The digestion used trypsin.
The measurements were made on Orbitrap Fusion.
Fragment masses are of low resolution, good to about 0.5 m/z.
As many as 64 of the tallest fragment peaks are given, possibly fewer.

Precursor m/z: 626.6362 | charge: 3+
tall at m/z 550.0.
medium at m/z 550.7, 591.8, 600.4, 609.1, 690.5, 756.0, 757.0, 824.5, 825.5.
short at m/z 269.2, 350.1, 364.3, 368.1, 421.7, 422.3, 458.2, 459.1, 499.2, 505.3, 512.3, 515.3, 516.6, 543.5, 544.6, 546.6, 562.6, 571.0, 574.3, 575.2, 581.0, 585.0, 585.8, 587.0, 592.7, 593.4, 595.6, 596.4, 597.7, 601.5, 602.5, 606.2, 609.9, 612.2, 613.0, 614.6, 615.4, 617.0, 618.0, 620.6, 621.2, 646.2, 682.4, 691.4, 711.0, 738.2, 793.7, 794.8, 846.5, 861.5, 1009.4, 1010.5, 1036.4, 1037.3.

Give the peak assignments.
- y6++, 364.3
- b3, 368.1
- y7++, 421.7
- b4, 499.2
- y9++, 543.5
- y13+++, 550.0
- y10++, 617.0
- y11++, 690.5
- b11++, 711.0
- y12++, 756.0
- y13++, 824.5

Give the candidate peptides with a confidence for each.
TEHMFFNEDRIPSVR
Chance of being right: 99%

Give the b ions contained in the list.
b3, b4 and b11.

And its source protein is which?
Pyruvate, phosphate dikinase (ppdK, A0ABT5UJH0), residues 561 to 575 (shared; other genes: 1).